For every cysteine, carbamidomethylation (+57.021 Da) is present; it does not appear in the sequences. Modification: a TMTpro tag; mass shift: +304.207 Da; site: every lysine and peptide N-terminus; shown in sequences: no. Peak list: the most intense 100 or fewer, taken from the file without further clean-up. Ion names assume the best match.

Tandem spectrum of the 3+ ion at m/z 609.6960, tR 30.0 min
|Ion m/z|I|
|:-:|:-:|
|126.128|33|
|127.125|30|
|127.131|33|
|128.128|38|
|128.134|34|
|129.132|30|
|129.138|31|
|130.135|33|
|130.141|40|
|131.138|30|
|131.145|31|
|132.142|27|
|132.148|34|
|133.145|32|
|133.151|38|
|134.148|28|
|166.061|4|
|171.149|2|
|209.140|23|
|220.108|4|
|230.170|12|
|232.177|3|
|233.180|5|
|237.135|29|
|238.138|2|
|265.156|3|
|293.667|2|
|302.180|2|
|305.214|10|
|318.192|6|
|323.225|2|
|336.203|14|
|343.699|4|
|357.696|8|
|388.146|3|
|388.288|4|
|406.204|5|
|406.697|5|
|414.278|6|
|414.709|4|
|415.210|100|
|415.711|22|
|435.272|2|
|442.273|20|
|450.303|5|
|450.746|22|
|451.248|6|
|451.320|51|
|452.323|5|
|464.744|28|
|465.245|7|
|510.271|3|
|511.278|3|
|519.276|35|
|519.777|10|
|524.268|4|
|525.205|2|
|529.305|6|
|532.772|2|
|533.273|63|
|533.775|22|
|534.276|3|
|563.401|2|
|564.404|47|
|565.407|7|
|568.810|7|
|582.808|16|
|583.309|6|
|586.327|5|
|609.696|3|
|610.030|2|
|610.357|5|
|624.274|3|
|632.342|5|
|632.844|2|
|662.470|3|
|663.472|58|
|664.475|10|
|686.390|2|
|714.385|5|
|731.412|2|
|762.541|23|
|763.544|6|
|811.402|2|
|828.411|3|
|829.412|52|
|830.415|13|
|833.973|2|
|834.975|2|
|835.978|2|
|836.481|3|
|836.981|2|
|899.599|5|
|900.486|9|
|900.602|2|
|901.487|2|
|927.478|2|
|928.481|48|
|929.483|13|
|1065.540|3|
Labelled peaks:
| m/z | ion |
|---|---|
| 126.128 | tag reporter |
| 127.125 | tag reporter |
| 127.131 | tag reporter |
| 128.128 | tag reporter |
| 128.134 | tag reporter |
| 129.132 | tag reporter |
| 129.138 | tag reporter |
| 130.135 | tag reporter |
| 130.141 | tag reporter |
| 131.138 | tag reporter |
| 131.145 | tag reporter |
| 132.142 | tag reporter |
| 132.148 | tag reporter |
| 133.145 | tag reporter |
| 133.151 | tag reporter |
| 134.148 | tag reporter |
| 209.140 | internal-VH-CO |
| 237.135 | internal-VH |
| 238.138 | internal-VH iso1 |
| 265.156 | b2(2+) |
| 293.667 | b3(2+) |
| 305.214 | cleaved tag |
| 336.203 | internal-VHV |
| 357.696 | b4(2+) |
| 388.146 | internal-SGQD |
| 406.204 | b5-H2O(2+) |
| 406.697 | b5-NH3(2+) |
| 414.278 | a1 |
| 415.210 | b5(2+) |
| 415.711 | b5(2+) iso1 |
| 435.272 | internal-VHVV |
| 442.273 | b1 |
| 450.303 | y5(2+) |
| 451.320 | y1 |
| 452.323 | y1 iso1 |
| 464.744 | b6(2+) |
| 465.245 | b6(2+) iso1 |
| 524.268 | b7-H2O(2+) |
| 529.305 | b2 |
| 533.273 | b7(2+) |
| 533.775 | b7(2+) iso1 |
| 534.276 | b7(2+) iso2 |
| 564.404 | y2 |
| 565.407 | y2 iso1 |
| 582.808 | b8(2+) |
| 583.309 | b8(2+) iso1 |
| 586.327 | b3 |
| 609.696 | p(3+) |
| 610.030 | p(3+) iso1 |
| 632.342 | b9(2+) |
| 632.844 | b9(2+) iso1 |
| 663.472 | y3 |
| 664.475 | y3 iso1 |
| 686.390 | a4 |
| 714.385 | b4 |
| 762.541 | y4 |
| 763.544 | y4 iso1 |
| 811.402 | b5-H2O |
| 829.412 | b5 |
| 830.415 | b5 iso1 |
| 899.599 | y5 |
| 900.486 | a6 |
| 900.602 | y5 iso1 |
| 901.487 | a6 iso1 |
| 928.481 | b6 |
| 929.483 | b6 iso1 |
| 1065.540 | b7 |
Proposed peptide: HSGQDVHVVLK
Confidence in the match: firm, 99%
Runners-up: none
Mods: only the fixed ones
Elemental formula: C69[13C]14H137N19[15N]4O22
Calculated monoisotopic mass: 1826.0660 Da
Mass error: +0.1 ppm
Matched intensity: 88%
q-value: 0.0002
Neutral mass: 1826.066 Da
Order not fixed by the main ion series: none

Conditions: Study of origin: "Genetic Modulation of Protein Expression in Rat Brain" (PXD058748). This sample is of Rattus norvegicus origin. Sample details: material: whole brain. The digestion used trypsin. The instrument was Orbitrap Fusion, and the fragmentation method was HCD.